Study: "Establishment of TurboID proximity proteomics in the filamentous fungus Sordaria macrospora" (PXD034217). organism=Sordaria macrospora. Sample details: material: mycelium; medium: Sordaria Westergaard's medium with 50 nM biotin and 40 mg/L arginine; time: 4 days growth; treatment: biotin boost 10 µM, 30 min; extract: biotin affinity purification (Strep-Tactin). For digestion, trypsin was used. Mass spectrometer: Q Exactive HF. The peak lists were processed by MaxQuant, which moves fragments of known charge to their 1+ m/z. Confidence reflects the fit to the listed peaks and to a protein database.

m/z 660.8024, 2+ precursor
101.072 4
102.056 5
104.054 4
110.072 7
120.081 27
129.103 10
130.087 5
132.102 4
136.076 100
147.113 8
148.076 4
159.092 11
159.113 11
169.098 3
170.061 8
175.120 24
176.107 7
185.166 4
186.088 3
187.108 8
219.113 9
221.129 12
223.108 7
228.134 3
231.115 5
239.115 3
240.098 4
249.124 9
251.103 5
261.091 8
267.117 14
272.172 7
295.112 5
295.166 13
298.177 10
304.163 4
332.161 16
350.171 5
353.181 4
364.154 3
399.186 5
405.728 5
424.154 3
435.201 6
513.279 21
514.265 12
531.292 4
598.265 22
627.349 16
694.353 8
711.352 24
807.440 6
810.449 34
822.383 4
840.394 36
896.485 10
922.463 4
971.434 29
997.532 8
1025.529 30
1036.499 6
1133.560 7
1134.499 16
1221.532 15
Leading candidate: VSYMEIYMER
Posterior probability: 99%
Molecular formula: C58H89N13O18S2
Theoretical neutral mass: 1319.5890 Da
Explained intensity: 51%
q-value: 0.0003
From protein: Kinesin-like protein (SMACR_04781, A0A8S9A8R2)
Position in protein: 133-142
Measured neutral mass: 1319.590 Da
Residues the ladder does not order: none
Ion assignments: 136.08 -> imm Y | 840.39 -> y6+ | 971.43 -> y7+ | 711.35 -> y5+ | 175.12 -> y1+ | 598.27 -> y4+ | 1134.50 -> y8+ | 332.16 -> b3-H2O+ | 1221.53 -> y9+ | 267.12 -> int(YM-CO) | 159.11 -> a2+ | 187.11 -> b2+ | 261.09 -> int(ME) | 223.11 -> int(SY-CO) | 435.20 -> y3+ | 295.11 -> int(YM) | 251.10 -> int(SY) | 102.06 -> imm E | 350.17 -> b3+ | 304.16 -> y2+ | 822.38 -> y6-H2O+ | 104.05 -> imm M | 424.15 -> int(YME) | 169.10 -> b2-H2O+